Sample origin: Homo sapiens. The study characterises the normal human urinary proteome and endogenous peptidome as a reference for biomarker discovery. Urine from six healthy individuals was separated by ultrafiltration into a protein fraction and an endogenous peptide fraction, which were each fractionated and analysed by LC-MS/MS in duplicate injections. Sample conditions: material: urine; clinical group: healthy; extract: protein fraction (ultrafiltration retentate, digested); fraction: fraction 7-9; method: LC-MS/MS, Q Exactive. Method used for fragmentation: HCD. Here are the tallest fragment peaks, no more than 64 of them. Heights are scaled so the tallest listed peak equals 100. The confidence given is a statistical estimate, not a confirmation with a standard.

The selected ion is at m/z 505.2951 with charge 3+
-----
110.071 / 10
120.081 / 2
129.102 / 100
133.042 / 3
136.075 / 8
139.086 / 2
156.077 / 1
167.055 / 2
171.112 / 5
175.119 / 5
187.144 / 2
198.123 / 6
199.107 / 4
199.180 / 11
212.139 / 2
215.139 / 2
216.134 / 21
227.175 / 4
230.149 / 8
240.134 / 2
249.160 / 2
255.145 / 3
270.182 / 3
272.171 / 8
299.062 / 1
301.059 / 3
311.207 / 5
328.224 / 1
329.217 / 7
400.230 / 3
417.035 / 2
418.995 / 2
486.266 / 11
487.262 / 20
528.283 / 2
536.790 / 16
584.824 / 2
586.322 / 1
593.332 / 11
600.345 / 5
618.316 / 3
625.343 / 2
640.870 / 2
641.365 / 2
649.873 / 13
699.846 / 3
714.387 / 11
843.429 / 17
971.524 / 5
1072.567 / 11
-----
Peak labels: 175.119 y1+ +R; 272.171 y2+ +P; 400.230 y3+ +Q; 487.262 y4+ +S; 600.345 y5+ +I; 714.387 y6+ +N; 843.429 y7+ +E; 971.524 y8+ +K; 486.266 y8++; 1072.567 y9+ +T; 536.790 y9++; 593.332 y10++ +I; 649.873 y11++ +I; 216.134 b2+ +SK; 329.217 b3+ +I; 255.145 y2-NH3+; 584.824 y10-NH3++; 640.870 y11-H2O++; 641.365 y11-NH3++; 198.123 b2-H2O+; 199.107 b2-NH3+; 311.207 b3-H2O+; 187.144 internal IT-CO; 199.180 internal II-CO; 212.139 internal TK-H2O; 215.139 internal IT; 227.175 internal II; 230.149 internal TK; 328.224 internal IIT
Putative peptide: SKIITKENISQPR [confident, 99%]
Mods: none | Elemental formula: C65H116N20O21 | Theoretical neutral mass: 1512.8624 Da | Error: +0.7 ppm | Share of listed intensity explained: 58% | Bond coverage: 11 of 12 | From protein: Pro-epidermal growth factor (EGF, P01133) | Position in protein: 589-601 | Stretches of unproven order: S1-K2